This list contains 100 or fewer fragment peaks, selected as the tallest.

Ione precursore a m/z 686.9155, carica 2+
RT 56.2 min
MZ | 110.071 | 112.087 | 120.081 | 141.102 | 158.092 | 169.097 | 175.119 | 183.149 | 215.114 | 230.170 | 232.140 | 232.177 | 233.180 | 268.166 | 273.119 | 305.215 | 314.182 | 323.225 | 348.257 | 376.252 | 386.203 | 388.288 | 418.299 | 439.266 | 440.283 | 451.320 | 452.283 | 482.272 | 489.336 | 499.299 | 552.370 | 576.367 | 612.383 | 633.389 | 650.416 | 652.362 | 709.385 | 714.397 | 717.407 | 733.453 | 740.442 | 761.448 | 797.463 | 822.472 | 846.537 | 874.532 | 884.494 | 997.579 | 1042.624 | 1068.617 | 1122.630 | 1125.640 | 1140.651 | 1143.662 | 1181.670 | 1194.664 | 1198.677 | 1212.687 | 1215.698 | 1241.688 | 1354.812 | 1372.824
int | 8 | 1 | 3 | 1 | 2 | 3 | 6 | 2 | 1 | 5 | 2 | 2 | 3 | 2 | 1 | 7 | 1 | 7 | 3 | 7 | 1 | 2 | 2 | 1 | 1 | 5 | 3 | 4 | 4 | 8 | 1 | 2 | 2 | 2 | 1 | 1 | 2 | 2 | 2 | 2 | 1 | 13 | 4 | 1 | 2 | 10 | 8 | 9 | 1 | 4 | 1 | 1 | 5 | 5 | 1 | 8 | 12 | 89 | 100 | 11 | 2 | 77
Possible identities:
1. (+304.21)-ALSGQLPAVGR	0.99
PTMs: a TMTpro tag on the N-terminus
Mass error: +0.4 ppm
Explained intensity: 37%
Bonds covered: 9 of 10
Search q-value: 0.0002
Assigned peaks: 112.087 (immonium R-NH3); 158.092 (y1-NH3); 175.119 (y1); 215.114 (y2-NH3); 232.140 (y2); 305.215 (whole tag); 314.182 (y3-NH3); 348.257 (a1); 376.252 (b1); 482.272 (y5-NH3); 489.336 (b2); 499.299 (y5); 576.367 (b3); 612.383 (y6); 633.389 (b4); 733.453 (a5); 740.442 (y7); 761.448 (b5); 797.463 (y8); 846.537 (a6); 874.532 (b6); 884.494 (y9); 997.579 (y10); 1042.624 (b8); 1372.824 (p)

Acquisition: The sample was sourced from Rattus norvegicus. Conditions of this sample: material: hippocampus; time: aged (70 weeks old at start); tmt mix: ethanol gavage and water gavage rats; fraction: 9. The protein sample was treated with trypsin for digestion. What were the spectra measured on? Q Exactive HF.